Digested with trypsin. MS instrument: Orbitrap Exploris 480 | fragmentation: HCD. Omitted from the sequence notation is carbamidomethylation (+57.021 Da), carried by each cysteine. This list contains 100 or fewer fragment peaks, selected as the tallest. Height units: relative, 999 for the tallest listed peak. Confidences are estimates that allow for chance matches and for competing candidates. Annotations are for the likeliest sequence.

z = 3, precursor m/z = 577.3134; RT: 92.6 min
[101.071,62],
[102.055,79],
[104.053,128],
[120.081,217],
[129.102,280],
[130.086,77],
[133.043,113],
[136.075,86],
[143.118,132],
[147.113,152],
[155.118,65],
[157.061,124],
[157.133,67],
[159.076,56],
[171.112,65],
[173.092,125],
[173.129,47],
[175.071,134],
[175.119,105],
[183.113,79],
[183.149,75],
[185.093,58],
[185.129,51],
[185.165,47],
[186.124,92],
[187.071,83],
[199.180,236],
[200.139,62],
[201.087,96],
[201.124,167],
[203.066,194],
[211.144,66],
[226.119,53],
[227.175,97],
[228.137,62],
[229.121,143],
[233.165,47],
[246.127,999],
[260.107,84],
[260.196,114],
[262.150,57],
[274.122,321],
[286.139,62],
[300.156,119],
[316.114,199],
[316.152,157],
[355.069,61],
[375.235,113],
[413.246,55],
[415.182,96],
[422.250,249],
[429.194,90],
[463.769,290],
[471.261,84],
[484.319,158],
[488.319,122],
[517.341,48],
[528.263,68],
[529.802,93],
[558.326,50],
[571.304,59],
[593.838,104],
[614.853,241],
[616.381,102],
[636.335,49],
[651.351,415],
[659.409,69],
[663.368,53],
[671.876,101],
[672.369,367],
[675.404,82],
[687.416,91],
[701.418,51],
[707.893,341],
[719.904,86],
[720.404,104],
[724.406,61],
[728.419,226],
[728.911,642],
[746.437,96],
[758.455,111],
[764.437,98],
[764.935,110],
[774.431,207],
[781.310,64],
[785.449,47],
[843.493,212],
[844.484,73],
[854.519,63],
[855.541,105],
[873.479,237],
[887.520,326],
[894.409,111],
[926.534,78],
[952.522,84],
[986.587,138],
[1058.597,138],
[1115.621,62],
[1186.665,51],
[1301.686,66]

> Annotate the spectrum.
147.113,y1
260.196,y2
517.341,y4
659.409,y6
774.431,y7
887.520,y8
986.587,y9
1115.621,y10
558.326,y10 2+
1186.665,y11
593.838,y11 2+
1301.686,y12
651.351,y12 2+
707.893,y13 2+
764.437,y14 2+
203.066,b2
316.152,b3
129.102,y1-H2O
130.086,y1-NH3
175.071,a2
571.304,p-H2O 3+
300.156,internal IDA
316.114,internal DAE
415.182,internal DAEV
102.055,immonium E
764.935,y14 2+ isotope

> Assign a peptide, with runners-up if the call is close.
SDIIDAEVLDAAKELK 99%

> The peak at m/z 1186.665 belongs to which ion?
m/z 1186.665 is labelled y11, which refers to the last 11 residues (AEVLDAAKELK), charge 1+.

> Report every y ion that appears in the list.
y1, y2, y4, y6, y7, y8, y9, y10, y11, y12, y13 and y14.